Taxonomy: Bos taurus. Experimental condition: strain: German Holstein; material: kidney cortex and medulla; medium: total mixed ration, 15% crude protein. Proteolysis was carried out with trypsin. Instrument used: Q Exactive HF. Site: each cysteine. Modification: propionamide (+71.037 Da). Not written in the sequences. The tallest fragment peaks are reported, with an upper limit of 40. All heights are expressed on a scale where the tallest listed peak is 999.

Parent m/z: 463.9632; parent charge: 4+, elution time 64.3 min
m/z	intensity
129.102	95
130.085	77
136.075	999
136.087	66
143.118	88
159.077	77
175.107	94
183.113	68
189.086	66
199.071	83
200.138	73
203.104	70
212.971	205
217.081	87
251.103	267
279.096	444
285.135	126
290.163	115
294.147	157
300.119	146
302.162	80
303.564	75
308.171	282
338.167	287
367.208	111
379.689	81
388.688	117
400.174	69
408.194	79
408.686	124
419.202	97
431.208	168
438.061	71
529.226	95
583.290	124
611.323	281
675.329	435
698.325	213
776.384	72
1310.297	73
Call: GIHFQDYDTTPFHM[Oxidation]K, probability 99%
Modifications: oxidation on M14 | Molecular formula: C84H117N21O25S | Bonds covered: 7 of 14 | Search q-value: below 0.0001 | Organism: Bos taurus | Stretches of unproven order: G1-H3, F4-Q5, Y7-T9, P11-F12, M14-K15
What each peak is: 129.102 [y1-H2O], 130.085 [y1-NH3], 136.075 [imm(Y)], 143.118 [a2], 175.107 [internal TT-CO], 189.086 [internal DT-CO], 199.071 [internal DT-H2O], 203.104 [internal TT], 217.081 [internal DT], 251.103 [internal DY-CO], 279.096 [internal DY], 285.135 [internal HF], 290.163 [b3-H2O], 294.147 [y2], 308.171 [b3], 338.167 [y5++], 367.208 [y3-CH4SO], 379.689 [y6-H2O++], 388.688 [y6++], 431.208 [y3], 529.226 [internal PFHM[Oxidation]], 583.290 [b5], 675.329 [y5], 698.325 [b6], 776.384 [y6]